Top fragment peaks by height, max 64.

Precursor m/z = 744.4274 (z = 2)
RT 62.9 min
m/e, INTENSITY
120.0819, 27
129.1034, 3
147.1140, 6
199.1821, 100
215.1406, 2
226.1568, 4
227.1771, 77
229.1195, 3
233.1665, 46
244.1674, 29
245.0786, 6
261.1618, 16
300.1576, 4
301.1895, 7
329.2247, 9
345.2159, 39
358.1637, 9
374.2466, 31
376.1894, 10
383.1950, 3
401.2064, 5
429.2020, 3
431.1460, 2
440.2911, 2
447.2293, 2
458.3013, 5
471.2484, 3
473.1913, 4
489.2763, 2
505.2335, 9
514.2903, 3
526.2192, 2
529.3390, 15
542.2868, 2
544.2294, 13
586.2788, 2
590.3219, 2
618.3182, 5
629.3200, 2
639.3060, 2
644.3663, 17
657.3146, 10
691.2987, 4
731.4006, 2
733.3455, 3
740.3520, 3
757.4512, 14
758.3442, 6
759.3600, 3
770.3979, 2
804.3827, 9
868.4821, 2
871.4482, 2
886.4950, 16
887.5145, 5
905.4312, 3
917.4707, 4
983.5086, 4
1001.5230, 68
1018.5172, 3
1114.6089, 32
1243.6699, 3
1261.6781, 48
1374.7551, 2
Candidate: IIFIDEIDAITPK (prob. 0.99)
PTMs: none
Chemical formula: C70H114N14O21
Error: +8.0 ppm
Share of listed intensity explained: 85%
Bonds covered: 12 of 12
Precursor neutral mass: 1486.840 Da
Order taken from the database: none
Marked peaks:
ion	m/z
imm(F)	120.0819
y1-H2O	129.1034
y1	147.1140
a2	199.1821
internal-IT	215.1406
y2-H2O	226.1568
b2	227.1771
internal-ID	229.1195
internal-IF-CO	233.1665
y2	244.1674
internal-DE	245.0786
internal-IF	261.1618
internal-IDA	300.1576
y3	345.2159
internal-IDE	358.1637
b3	374.2466
internal-FID	376.1894
internal-DAIT	401.2064
internal-EIDA	429.2020
y4-H2O	440.2911
y4	458.3013
internal-IDEI	471.2484
internal-DEID	473.1913
internal-IFID	489.2763
internal-FIDE	505.2335
y5	529.3390
y6	644.3663
b6	731.4006
y7	757.4512
y8-H2O	868.4821
y8	886.4950
y9-H2O	983.5086
y9	1001.5230
y10	1114.6089
y11-H2O	1243.6699
y11	1261.6781
y12	1374.7551

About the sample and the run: Derived from Homo sapiens. Acquired with HCD fragmentation.